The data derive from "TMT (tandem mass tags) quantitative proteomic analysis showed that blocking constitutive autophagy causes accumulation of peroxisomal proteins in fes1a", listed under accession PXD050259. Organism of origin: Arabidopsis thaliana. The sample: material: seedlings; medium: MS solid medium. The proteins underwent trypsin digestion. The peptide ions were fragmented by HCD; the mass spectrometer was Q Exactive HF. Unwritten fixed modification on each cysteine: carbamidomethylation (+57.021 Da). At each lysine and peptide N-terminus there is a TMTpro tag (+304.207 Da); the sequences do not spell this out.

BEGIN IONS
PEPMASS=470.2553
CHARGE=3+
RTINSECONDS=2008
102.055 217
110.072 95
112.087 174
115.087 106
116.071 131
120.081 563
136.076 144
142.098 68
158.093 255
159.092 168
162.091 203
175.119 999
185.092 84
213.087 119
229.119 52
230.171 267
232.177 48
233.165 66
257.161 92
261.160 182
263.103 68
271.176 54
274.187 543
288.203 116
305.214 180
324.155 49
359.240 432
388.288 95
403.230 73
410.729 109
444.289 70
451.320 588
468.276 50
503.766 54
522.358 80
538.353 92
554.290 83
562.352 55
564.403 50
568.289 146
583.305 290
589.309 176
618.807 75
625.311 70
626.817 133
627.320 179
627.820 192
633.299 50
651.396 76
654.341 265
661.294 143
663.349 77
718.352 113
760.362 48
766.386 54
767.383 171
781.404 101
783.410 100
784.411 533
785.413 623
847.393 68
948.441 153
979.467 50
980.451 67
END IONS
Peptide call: RTEEWEVR (prob. 99%)
Intensity explained: 33%
Cleavages seen: 7 of 7
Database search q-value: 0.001
Peaks accounted for: {"imm(E)": 102.06, "imm(R-NH3)": 112.09, "y1-NH3": 158.09, "imm(W)": 159.09, "y1": 175.12, "y2-NH3": 257.16, "y2": 274.19, "cleaved tag": 305.21, "y3": 403.23, "b4^2": 410.73, "b5^2": 503.77, "b6^2": 568.29, "y4": 589.31, "y5": 718.35, "y6": 847.39, "y7": 948.44}